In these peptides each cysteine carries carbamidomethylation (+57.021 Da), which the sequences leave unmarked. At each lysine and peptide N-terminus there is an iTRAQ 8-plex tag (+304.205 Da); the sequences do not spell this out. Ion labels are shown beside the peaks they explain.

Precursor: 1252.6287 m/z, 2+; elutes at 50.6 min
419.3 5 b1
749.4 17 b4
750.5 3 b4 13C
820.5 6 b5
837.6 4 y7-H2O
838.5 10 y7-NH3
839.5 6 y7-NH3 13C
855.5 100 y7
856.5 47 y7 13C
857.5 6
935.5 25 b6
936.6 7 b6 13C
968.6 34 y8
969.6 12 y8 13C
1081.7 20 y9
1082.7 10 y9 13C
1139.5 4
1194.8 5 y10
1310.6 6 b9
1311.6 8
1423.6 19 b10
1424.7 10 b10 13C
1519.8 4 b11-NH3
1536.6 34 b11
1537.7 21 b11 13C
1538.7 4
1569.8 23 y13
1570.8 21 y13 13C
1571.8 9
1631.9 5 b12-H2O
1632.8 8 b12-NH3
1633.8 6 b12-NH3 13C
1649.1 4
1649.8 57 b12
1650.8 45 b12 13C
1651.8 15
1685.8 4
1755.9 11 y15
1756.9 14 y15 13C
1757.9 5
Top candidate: NTNDAN(deam)SCQIIIPQNQVNR
Match probability: 90%
Formula: C95[13C]7H170N33[15N]O37S; Calculated monoisotopic mass: 2503.2392 Da; Error: +1.5 ppm; Matched intensity: 91%; Backbone bonds with an ion: 8 of 18; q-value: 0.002; Observed mass: 2503.243 Da; Stretches of unproven order: T2-D4, S7-Q9, P13-R19

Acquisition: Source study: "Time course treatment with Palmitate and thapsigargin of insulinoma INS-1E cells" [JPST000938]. The sample is from Rattus rattus. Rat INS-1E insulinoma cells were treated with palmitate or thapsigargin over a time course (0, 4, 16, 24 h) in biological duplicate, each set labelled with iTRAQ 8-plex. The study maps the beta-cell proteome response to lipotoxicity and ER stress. Conditions of this sample: material: INS-1E insulinoma cells; strain: INS-1E. Protease for the digest: trypsin. Spectra were acquired by CID fragmentation; the instrument was LTQ Orbitrap Velos. Fragment masses are of low resolution, good to about 0.5 m/z.